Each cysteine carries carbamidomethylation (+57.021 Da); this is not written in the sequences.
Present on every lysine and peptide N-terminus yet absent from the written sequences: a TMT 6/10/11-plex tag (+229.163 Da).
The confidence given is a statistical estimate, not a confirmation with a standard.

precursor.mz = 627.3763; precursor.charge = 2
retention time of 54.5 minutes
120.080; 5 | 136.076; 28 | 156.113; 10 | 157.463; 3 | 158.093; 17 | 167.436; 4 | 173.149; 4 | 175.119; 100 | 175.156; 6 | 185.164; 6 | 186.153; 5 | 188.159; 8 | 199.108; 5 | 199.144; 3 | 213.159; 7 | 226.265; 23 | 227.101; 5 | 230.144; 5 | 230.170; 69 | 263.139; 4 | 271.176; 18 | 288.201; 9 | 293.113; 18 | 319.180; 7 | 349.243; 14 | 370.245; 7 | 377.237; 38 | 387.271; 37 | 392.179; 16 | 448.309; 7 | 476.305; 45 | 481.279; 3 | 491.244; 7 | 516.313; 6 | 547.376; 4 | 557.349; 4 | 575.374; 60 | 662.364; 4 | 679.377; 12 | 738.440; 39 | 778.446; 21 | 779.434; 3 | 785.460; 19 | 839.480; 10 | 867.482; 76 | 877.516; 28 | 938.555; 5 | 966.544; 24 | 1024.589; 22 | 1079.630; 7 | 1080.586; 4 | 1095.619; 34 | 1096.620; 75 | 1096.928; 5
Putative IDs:
1) FVVYEVLR (0.99)
PTMs: only the fixed ones; Mass error: -0.2 ppm; Matched intensity: 74%; Bond coverage: 7 of 7; Taxon: Homo sapiens; Observed mass: 1252.738 Da
Ions assigned: 120.080 -> imm(F) | 136.076 -> imm(Y) | 158.093 -> y1-17 | 175.119 -> y1 | 185.164 -> VL-28 internal | 199.144 -> VV internal | 213.159 -> VL internal | 230.170 -> tag ion | 263.139 -> VY internal | 271.176 -> y2-17 | 288.201 -> y2 | 293.113 -> YE internal | 349.243 -> a1 | 370.245 -> y3-17 | 377.237 -> b1 | 387.271 -> y3 | 392.179 -> VYE internal | 448.309 -> a2 | 476.305 -> b2 | 516.313 -> y4 | 547.376 -> a3 | 575.374 -> b3 | 679.377 -> y5 | 738.440 -> b4 | 778.446 -> y6 | 839.480 -> a5 | 867.482 -> b5 | 877.516 -> y7 | 938.555 -> a6 | 966.544 -> b6 | 1079.630 -> b7

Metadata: The analysed material came from Homo sapiens. Sample details: strain: SaOS-2; material: osteosarcoma cells; tmt mix: MST4 overexpression and empty vector control, three replicates each. Enzymatic digestion was performed using trypsin. The peptide ions were fragmented by HCD; the mass spectrometer was Orbitrap Fusion.